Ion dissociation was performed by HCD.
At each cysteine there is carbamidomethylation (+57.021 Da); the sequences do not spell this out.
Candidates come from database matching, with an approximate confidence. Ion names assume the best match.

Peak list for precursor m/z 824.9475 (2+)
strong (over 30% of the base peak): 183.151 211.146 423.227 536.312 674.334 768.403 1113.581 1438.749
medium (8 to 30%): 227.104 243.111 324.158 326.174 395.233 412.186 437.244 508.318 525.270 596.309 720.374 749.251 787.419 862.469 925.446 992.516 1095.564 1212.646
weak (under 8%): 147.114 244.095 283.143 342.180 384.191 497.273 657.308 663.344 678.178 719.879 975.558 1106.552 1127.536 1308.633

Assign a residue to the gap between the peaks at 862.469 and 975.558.
gap=113.089; residue=leucine or isoleucine (L/I); residue mass=113.084

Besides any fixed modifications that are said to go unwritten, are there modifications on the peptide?
No, none to report.

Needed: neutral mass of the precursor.
1647.880 Da, the result of (m/z minus 1.00728) times 2.

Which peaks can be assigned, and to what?
147.11 y1, 674.33 y6, 787.42 y7, 1113.58 y10, 1212.65 y11, 1438.75 y13, 719.88 y13²⁺, 768.40 y14²⁺, 211.15 b2, 437.24 b4, 536.31 b5, 862.47 b8, 975.56 b9, 657.31 y6-NH3, 1095.56 y10-H2O, 183.15 a2, 508.32 a5, 227.10 internal-PE, 243.11 internal-QN, 283.14 internal-PGQ, 324.16 internal-PPE, 326.17 internal-PEV, 423.23 internal-PPEV

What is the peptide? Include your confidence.
LPPEVPTQLPGQNMK [confident]

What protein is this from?
6-phosphofructo-2-kinase/fructose-2,6-bisphosphatase 3 (PFKFB3, Q16875), residues 494 to 508.